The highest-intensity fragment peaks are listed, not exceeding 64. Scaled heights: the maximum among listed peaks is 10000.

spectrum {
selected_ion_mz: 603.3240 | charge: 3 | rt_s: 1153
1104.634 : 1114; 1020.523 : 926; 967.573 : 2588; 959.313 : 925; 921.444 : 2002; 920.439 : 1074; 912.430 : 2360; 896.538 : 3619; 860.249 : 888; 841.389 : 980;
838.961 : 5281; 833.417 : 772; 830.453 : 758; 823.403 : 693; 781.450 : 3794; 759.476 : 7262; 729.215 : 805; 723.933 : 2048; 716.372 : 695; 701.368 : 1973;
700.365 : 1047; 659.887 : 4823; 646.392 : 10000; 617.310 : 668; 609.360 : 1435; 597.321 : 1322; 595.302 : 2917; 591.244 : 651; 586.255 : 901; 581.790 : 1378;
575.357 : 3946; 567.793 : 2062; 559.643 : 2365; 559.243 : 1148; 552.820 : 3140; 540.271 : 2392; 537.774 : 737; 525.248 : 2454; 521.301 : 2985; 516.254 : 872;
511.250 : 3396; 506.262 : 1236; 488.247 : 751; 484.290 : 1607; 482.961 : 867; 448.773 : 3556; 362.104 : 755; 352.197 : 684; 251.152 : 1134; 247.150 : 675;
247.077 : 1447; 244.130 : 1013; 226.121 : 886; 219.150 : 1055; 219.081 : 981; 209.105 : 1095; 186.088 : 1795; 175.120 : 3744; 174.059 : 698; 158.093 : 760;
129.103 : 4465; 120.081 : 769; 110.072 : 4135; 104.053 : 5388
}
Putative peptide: MDDKTLHAHLASTVLR (prob. 99%)
Mods: none | Elemental formula: C77H130N24O24S | Calculated mass: 1806.9411 Da | Error: +5.0 ppm | Intensity explained: 71% | Bond coverage: 12 of 15 | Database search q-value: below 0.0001 | Organism: Nitratidesulfovibrio vulgaris | Residues the ladder does not order: S12-L15
Marked peaks: y6 646.392, y7 759.476, imm. M 104.053, y15++ 838.961, y12++ 659.887, imm. H 110.072, y5 575.357, y14++ 781.450, y1 175.120, y8 896.538, y8++ 448.773, y10++ 552.820, y14+++ 521.301, y9 967.573, b9++ 525.248, y15+++ 559.643, b8 912.430, y13++ 723.933, y9++ 484.290, b2 247.077, y11++ 609.360, b10++ 581.790, precursor-H2O+++ 597.321, LH internal 251.152, y10 1104.634, HA internal 209.105, DK internal 244.130, a2 219.081, b7 841.389, y13+++ 482.961, y1-NH3 158.093, y15-NH3++ 830.453, b3 362.104, TLH internal 352.197, b11++ 617.310, b5 591.244

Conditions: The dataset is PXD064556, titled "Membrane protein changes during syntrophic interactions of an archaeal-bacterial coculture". Species listed for the study: Nitratidesulfovibrio vulgaris str. Hildenborough and Methanococcus maripaludis S2. Sample details: material: whole cells; medium: CCMA medium, anaerobic, 37 °C; time: stationary phase. Digestion of the proteins employed trypsin. Fragmentation was carried out by HCD, with Orbitrap Exploris 480 as the instrument.